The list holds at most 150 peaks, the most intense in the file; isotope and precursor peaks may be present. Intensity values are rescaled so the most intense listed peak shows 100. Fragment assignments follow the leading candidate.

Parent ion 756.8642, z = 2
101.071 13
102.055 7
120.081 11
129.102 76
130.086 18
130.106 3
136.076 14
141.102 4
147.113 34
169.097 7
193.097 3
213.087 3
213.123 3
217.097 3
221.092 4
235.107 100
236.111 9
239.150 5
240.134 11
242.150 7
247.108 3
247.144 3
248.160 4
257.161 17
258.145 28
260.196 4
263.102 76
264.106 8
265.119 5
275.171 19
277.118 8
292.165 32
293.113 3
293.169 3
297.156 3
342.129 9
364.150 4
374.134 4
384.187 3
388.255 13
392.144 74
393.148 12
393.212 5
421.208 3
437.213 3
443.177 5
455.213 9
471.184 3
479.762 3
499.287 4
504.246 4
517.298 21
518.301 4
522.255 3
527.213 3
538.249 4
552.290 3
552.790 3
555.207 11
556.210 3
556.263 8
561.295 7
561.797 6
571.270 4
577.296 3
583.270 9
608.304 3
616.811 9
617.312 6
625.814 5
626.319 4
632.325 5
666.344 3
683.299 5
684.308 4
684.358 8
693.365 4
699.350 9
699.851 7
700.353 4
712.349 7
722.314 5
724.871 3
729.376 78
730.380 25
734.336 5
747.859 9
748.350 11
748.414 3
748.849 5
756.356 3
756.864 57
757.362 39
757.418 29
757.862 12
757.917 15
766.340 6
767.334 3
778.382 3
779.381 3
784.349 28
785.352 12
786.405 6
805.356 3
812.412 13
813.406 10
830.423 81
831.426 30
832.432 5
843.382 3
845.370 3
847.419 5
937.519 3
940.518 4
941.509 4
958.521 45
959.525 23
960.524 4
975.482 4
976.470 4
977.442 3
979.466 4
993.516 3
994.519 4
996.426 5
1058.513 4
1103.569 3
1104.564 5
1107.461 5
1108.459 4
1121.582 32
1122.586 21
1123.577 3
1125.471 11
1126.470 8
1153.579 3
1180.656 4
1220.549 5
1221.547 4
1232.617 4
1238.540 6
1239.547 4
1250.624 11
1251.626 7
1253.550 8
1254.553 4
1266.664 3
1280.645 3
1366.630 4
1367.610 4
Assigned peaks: Q immonium = 101.07, E immonium = 102.06, F immonium = 120.08, y1-H2O = 129.10, y1-NH3 = 130.09, y1-H2O 13C = 130.11, Y immonium = 136.08, y1 = 147.11, internal PD = 213.09, a2 = 235.11, a2 13C = 236.11, internal LQ = 242.15, y2-H2O = 257.16, y2-NH3 = 258.15, b2 = 263.10, b2 13C = 264.11, internal EY-CO = 265.12, y2 = 275.17, internal FE = 277.12, internal YK = 292.17, internal EY = 293.11, internal YK 13C = 293.17, internal PDE = 342.13, a3 = 364.15, b3-H2O = 374.13, y3 = 388.26, b3 = 392.14, b3 13C = 393.15, internal YKT = 393.21, internal EYK = 421.21, internal TPDE = 443.18, internal PDEL = 455.21, y8^2+ = 479.76, y4-H2O = 499.29, y4 = 517.30, y4 13C = 518.30, internal EYKT = 522.26, a4 = 527.21, y9-H2O^2+ = 552.29, y9-H2O^2+ 13C = 552.79, b4 = 555.21, b4 13C = 556.21, y9^2+ = 561.30, y9^2+ 13C = 561.80, internal PDELQ = 583.27, y10-H2O^2+ = 616.81, y10-H2O^2+ 13C = 617.31, y10^2+ = 625.81, y10^2+ 13C = 626.32, y5 = 632.33, b5 = 683.30, b5 13C = 684.31, y11^2+ = 699.35, y11^2+ 13C = 699.85, y11^2+ 13C2 = 700.35, y6-NH3 = 712.35, y6 = 729.38, y6 13C = 730.38, prec-H2O^2+ = 747.86, prec-NH3^2+ = 748.35, prec-NH3^2+ 13C = 748.85, a6 = 756.36, prec^2+ = 756.86, prec^2+ 13C = 757.36, prec^2+ 13C2 = 757.86, b6-H2O = 766.34, b6 = 784.35, b6 13C = 785.35, y7-H2O = 812.41, y7 = 830.42, y7 13C = 831.43, y7 13C2 = 832.43, y8 = 958.52, y8 13C = 959.53, y8 13C2 = 960.52, b8 = 996.43, y9-H2O = 1103.57, y9-NH3 = 1104.56, b9-H2O = 1107.46, b9-H2O 13C = 1108.46, y9 = 1121.58, y9 13C = 1122.59, b9 = 1125.47, b9 13C = 1126.47, b10-H2O = 1220.55, b10-H2O 13C = 1221.55, y10-H2O = 1232.62, y10 = 1250.62, y10 13C = 1251.63
Proposed peptide: DFEYKTPDELQK
Assignment confidence: 99%
Close rivals: none close
Modified residues: none
Chemical formula: C68H101N15O24
Theoretical neutral mass: 1511.7144 Da
Error: -0.4 ppm
Intensity explained: 83%
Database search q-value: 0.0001
Organism: Homo sapiens
Order taken from the database: none

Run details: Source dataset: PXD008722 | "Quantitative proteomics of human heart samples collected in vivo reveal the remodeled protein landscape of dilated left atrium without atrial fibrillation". Taxon: Homo sapiens. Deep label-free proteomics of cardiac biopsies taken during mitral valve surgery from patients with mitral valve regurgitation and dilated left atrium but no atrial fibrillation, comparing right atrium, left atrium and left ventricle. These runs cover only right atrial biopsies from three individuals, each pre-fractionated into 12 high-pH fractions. The sample: material: right atrium biopsy; clinical group: mitral valve regurgitation; fraction: 8. The peptides come from proteins digested with trypsin. Measured on Q Exactive (HCD).